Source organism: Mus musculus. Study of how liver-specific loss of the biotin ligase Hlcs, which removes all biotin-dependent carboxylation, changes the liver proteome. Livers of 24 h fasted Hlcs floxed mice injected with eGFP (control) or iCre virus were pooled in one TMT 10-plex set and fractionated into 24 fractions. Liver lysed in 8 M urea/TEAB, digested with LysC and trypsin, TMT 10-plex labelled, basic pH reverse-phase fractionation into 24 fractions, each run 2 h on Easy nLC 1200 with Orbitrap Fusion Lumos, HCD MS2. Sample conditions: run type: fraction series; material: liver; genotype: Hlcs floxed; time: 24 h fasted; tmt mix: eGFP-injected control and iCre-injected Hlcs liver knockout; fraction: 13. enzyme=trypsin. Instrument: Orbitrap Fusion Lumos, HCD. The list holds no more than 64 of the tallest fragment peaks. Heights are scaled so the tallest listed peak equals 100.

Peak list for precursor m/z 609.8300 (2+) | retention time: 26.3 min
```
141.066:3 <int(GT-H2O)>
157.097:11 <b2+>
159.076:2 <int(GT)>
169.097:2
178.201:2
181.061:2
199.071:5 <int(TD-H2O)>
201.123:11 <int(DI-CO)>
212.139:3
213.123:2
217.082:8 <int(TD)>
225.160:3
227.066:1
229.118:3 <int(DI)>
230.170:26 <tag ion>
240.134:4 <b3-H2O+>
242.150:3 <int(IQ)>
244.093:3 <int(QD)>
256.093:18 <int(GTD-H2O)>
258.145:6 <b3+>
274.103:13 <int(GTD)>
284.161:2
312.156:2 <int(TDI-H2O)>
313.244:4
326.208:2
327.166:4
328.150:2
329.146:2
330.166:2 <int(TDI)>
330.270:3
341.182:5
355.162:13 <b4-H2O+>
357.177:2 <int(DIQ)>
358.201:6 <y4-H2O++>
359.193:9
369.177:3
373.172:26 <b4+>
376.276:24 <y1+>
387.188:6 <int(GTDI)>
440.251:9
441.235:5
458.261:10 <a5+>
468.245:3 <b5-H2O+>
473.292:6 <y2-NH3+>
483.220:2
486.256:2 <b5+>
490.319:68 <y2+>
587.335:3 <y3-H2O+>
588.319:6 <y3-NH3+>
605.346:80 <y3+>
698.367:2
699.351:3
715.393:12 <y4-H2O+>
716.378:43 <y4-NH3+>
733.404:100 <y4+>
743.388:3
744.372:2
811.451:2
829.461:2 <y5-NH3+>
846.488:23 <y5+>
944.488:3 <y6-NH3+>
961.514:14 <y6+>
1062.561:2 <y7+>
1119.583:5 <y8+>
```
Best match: VGTDIQDNK(tmt), probability 0.99
PTMs: a TMT 6/10/11-plex tag on K9
Chemical formula: C48[13C]4H88N13[15N]O19
Monoisotopic mass: 1217.6455 Da
Precursor error: -0.0 ppm
Source protein: Farnesyl pyrophosphate synthase (Fdps, Q920E5)
Taxon: Mus musculus
Precursor neutral mass: 1217.645 Da
Order not fixed by the main ion series: none